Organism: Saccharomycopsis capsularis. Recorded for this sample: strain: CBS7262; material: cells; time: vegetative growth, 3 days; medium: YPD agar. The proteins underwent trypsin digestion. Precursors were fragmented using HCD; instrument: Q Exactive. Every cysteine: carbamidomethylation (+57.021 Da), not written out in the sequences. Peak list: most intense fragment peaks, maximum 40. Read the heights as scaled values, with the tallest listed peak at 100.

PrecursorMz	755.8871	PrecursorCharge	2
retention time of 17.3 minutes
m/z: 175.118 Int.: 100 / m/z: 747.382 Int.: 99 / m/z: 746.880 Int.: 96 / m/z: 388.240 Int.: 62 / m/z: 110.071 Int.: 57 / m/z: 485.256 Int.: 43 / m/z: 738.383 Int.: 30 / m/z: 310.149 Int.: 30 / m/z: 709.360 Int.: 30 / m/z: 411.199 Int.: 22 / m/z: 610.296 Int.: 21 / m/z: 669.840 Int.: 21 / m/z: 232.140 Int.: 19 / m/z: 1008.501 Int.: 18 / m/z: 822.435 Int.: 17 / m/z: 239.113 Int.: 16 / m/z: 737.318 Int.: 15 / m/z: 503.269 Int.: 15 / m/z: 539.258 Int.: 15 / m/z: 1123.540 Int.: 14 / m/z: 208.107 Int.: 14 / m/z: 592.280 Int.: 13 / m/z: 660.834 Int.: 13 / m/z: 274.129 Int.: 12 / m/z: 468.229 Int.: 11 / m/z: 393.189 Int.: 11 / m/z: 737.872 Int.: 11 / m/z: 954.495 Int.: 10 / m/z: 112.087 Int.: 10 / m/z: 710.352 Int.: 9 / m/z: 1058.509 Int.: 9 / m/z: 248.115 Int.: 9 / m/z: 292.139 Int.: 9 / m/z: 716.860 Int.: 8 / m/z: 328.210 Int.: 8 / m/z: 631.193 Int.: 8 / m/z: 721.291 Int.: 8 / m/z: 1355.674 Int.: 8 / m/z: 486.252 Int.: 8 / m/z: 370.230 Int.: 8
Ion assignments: {"110.071": "imm(H)", "112.087": "imm(R-NH3)", "175.118": "y1", "239.113": "TH internal", "292.139": "b3-H2O", "310.149": "b3", "370.230": "y3-H2O", "388.240": "y3", "393.189": "b4-H2O", "411.199": "b4", "485.256": "y4-H2O", "503.269": "y4", "539.258": "b5", "592.280": "b6-H2O", "610.296": "b6", "660.834": "y12-H2O++", "669.840": "y12++", "709.360": "b7", "746.880": "p-H2O++", "747.382": "p-NH3++", "822.435": "b8", "954.495": "y9-H2O", "1008.501": "b10", "1123.540": "b11"}
Candidate sequences:
1. ATHTQAVLGEN[Deamidated]GRR, almost certain
Precursor mass error: -3.4 ppm | Neutral mass: 1509.760 Da